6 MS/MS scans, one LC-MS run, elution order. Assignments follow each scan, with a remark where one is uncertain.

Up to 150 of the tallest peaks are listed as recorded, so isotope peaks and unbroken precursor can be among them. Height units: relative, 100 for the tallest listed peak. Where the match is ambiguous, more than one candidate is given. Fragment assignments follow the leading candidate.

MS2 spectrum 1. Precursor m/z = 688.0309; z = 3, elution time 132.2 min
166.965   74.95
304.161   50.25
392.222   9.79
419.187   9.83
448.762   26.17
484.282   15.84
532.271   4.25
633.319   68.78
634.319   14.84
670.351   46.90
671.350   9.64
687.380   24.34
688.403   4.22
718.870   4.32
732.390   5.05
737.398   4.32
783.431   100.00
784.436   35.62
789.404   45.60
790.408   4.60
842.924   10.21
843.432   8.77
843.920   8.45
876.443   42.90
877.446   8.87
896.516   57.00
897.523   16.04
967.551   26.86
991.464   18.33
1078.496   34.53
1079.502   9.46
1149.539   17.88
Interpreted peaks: 304.161 (y2), 789.404 (y15^2), 484.282 (b5), 419.187 (y3)
Possible peptides:
- LAEAVGSGGTVKARLMTDER picked at isotope +1: 0.60
- something else: 0.40

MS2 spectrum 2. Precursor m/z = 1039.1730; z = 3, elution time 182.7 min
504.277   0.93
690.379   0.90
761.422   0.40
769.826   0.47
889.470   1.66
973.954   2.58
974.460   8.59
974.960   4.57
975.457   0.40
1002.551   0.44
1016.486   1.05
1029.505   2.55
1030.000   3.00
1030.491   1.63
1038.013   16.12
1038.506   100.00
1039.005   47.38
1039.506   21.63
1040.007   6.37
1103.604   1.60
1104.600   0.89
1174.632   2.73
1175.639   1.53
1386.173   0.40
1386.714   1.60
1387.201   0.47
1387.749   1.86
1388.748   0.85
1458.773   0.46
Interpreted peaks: 1038.506 (parent^3), 1174.632 (y13), 1387.749 (y16), 889.470 (y10), 1103.604 (y12), 1175.639 (y13 isotope), 504.277 (y6), 690.379 (y8), 1104.600 (y12 isotope), 1388.748 (y16 isotope), 769.826 (b15-18^2), 1458.773 (y17), 1002.551 (y11), 761.422 (y9)
Possible peptides:
- DVSATSMKGNYN[Deamidated]EASVAGGVATLQASVTGAAGK picked at isotope +2: 0.40
- DVSATSMKGN[Deamidated]YNEASVAGGVATLQASVTGAAGK picked at isotope +2: 0.40
- something else: 0.20
Source protein: Flagellin (fliC, Q88ES5)

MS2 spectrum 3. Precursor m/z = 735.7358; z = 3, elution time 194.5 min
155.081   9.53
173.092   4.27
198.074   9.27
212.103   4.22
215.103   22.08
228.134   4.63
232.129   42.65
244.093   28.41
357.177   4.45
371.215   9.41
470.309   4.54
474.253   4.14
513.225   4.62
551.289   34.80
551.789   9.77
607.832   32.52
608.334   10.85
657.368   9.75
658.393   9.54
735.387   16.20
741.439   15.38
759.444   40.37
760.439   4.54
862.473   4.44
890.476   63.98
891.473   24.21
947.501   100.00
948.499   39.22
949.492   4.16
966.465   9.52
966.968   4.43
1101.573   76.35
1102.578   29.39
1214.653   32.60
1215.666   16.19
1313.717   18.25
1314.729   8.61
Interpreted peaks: 947.501 (b9), 1101.573 (b11), 890.476 (b8), 232.129 (y2), 759.444 (b7), 948.499 (b9 isotope), 551.289 (b11^2), 1214.653 (b12), 607.832 (b12^2), 1102.578 (b11 isotope), 244.093 (DQ internal), 891.473 (b8 isotope), 215.103 (y2-17), 1215.666 (b12 isotope), 608.334 (b12^2 isotope), 551.789 (b11^2 isotope), 658.393 (b6), 155.081 (GP internal), 371.215 (b7-18^2), 228.134 (LN internal), 470.309 (b4), 357.177 (IDQ internal), 212.103 (GPG internal), 474.253 (b9^2)
Possible peptides:
- RVTLSTTMGPGLIIDQSSLNV picked at isotope +3: 0.90
Calculated mass: 2201.1726 Da
Source protein: Large ribosomal subunit protein uL1 (rplA, A0A1X0ZM20)

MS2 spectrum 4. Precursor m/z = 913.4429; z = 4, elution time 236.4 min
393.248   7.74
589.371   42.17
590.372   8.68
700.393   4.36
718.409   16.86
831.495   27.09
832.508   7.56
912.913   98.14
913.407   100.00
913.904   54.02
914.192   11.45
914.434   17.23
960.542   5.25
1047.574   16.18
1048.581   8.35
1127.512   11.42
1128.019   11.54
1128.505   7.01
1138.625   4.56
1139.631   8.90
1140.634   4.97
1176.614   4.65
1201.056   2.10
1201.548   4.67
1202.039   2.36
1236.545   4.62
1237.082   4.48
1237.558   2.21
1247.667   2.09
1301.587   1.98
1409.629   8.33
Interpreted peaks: 589.371 (y5), 831.495 (y7), 718.409 (y6), 1047.574 (y9), 1128.019 (b19^2 isotope), 1127.512 (b19^2), 590.372 (y5 isotope), 1048.581 (y9 isotope), 393.248 (y3), 960.542 (y8), 1201.548 (b20^2 isotope), 1176.614 (y10), 1236.545 (b21^2), 700.393 (y6-18), 1201.056 (b20^2), 1247.667 (y11)
Possible peptides:
- LIMDMLDEAC[Carbamidomethyl]RKDPSLDSYFAESELEPVFVK picked at isotope +3: 0.90
Calculated mass: 3646.7245 Da
Source protein: DNA helicase-related protein (PP_3691, Q88GN0)

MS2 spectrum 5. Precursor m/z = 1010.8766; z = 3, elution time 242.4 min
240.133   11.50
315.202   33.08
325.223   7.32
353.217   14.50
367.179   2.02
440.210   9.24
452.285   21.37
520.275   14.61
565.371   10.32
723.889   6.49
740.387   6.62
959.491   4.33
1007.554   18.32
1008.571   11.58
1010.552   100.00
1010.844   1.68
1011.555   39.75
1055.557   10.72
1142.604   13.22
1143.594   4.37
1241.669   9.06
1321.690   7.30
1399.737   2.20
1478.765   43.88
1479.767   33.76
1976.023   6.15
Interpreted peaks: 1478.765 (y13), 1479.767 (y13 isotope), 452.285 (b5), 520.275 (y4), 353.217 (b4), 240.133 (b3), 565.371 (b6), 325.223 (a4), 1976.023 (y17)
Possible peptides:
- PAAIVIWTTTPWTIPANQALNIHPEFK picked at isotope +1: 0.90
Calculated mass: 3028.6175 Da

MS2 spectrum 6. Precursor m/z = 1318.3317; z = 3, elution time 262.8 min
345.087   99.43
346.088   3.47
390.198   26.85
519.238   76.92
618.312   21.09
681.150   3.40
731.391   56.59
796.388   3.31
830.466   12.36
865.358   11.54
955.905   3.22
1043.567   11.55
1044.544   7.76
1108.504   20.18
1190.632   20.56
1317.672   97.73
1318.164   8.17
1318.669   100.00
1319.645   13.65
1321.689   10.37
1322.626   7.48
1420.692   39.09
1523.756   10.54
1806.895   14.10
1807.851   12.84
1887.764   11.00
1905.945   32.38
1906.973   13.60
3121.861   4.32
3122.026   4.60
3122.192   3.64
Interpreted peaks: 519.238 (y5), 731.391 (y7), 1905.945 (y17), 390.198 (y4), 618.312 (y6), 1190.632 (y11), 1806.895 (y16), 830.466 (y8), 1043.567 (y10)
Possible peptides:
- AM[Oxidation]EETFGVTAAVAAAGPAAAAAVVEEQTEFNVVLVEAGDK picked at isotope +3: 0.55
- something else: 0.45

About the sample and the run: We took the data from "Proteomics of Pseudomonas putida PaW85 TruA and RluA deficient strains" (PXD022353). The sample was prepared from Pseudomonas putida KT2440. Sample details: strain: PaW85 (KT2440 isogenic); material: whole cells; genotype: truA deletion; medium: M9 glucose + casamino acids; time: mid-log phase. Protease used: trypsin. Instrument = LTQ Orbitrap XL.